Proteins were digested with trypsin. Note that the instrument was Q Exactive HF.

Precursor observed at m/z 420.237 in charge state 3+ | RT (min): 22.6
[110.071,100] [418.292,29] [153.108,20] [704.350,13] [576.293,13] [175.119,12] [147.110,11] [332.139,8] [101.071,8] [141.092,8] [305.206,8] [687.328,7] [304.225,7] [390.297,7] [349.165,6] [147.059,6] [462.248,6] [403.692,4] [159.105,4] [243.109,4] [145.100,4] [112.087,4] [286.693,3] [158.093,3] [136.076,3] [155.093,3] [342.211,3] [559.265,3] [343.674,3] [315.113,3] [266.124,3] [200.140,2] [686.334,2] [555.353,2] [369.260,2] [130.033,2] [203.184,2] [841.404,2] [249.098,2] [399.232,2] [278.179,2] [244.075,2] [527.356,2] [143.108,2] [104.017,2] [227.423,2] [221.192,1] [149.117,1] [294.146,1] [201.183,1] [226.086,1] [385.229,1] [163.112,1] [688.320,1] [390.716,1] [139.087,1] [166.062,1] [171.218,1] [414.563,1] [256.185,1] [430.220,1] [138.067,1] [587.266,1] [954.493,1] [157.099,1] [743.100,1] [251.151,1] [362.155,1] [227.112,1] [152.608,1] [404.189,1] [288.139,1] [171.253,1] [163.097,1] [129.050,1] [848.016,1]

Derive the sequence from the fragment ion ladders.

The precursor m/z of 420.237 at charge 3+ translates to a neutral mass of 1257.689 Da.

With water plus a proton (19.018) as the starting point, the y ladder from the C-terminus reads:
y1 175.119: +156.101 = R
y? 349.165: +174.046 = perhaps S + S
y? 462.248: +113.083 = L/I
y? 576.293: +114.045 = N
y? 704.350: +128.057 = Q
y? 841.404: +137.054 = H
MH+ exceeds the last y ion by 417.29, corresponding to L/I with the terminal +304.21

b ladder, read from the N-terminal end, beginning with a proton (1.007):
b1 418.292: +417.285 = L/I with the terminal +304.21
b2 555.353: +137.061 = H

What the steps support is [+304.2054]-LHQNL[174.046 Da]R; they leave the rest open. Read L as L or I.

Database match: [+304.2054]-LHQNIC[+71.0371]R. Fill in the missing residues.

Gap 174.046 -> C[+71.0371] (174.046)
The peptide's calculated mass is 1257.692 Da.

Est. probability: 90%
Identified fragments: imm(H) (110.071) | b1+ (418.292) | y5+ (704.350) | y4+ (576.293) | y1+ (175.119) | y2-NH3+ (332.139) | imm(Q) (101.071) | y5-NH3+ (687.328) | a1+ (390.297) | y2+ (349.165) | y3+ (462.248) | int. QN (243.109) | imm(R-NH3) (112.087) | y1-NH3+ (158.093) | b3++ (342.211) | y4-NH3+ (559.265) | int. HQ (266.124) | b2+ (555.353) | y6+ (841.404) | b4++ (399.232) | b2++ (278.179) | a2+ (527.356) | b4-NH3++ (390.716) | precursor-NH3+++ (414.563) | int. IC[+71.0371] (288.139)